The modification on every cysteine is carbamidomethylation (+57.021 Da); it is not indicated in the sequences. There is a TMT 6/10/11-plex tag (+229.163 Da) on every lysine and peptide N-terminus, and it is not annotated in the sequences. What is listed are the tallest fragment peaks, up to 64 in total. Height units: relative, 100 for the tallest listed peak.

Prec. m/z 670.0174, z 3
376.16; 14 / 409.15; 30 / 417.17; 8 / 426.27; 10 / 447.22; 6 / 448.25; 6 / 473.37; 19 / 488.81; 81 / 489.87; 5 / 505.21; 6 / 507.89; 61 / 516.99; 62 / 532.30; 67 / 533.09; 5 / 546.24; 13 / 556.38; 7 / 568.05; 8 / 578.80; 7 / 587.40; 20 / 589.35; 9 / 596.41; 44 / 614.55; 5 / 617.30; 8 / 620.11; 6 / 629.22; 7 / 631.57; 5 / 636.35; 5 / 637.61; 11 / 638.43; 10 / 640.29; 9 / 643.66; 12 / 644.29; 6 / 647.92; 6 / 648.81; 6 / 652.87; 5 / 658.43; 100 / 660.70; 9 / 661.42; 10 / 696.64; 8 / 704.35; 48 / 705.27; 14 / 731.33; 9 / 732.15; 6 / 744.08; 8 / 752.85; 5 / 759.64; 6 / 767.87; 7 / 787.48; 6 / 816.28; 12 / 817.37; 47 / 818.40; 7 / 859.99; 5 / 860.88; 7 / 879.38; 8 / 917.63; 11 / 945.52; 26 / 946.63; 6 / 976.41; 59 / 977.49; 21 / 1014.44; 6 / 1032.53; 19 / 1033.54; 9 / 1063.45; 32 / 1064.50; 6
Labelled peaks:
417.17,y3
426.27,b2
473.37,b6++
488.81,y8++
507.89,b7-H2O++
516.99,b7++
532.30,y9++
546.24,y4
587.40,y10-H2O++
589.35,b3
596.41,y10++
617.30,y5
652.87,y11++
704.35,b4
705.27,b4 iso1
817.37,b5
818.40,b5 iso1
860.88,b13++
879.38,y7
917.63,b14++
945.52,b6
946.63,b6 iso1
976.41,y8
977.49,y8 iso1
1032.53,b7
1033.54,b7 iso1
1063.45,y9
1064.50,y9 iso1
Best match: PVYDIQSPDFAEELR
ID confidence: confident
Mods: only the fixed ones | Formula: C88[13C]4H139N20[15N]O29 | Calculated monoisotopic mass: 2007.0152 Da | Intensity explained: 66% | Cleavages seen: 12 of 14 | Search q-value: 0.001 | Measured neutral mass: 2007.030 Da | Residues the ladder does not order: P1-V2, D9-F10

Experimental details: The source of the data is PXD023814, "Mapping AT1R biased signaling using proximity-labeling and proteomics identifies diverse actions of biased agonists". The sample comes from Homo sapiens. Sample details: material: cells (streptavidin-enriched proximity-labeled proteins); genotype: doxycycline-inducible AT1R-APEX overexpression; extract: biotin-streptavidin enrichment; method: TMT multiplexed labeling, Orbitrap. Digestion: trypsin. How were the ions fragmented? By CID. Expect fragment mass errors of up to 0.5 m/z.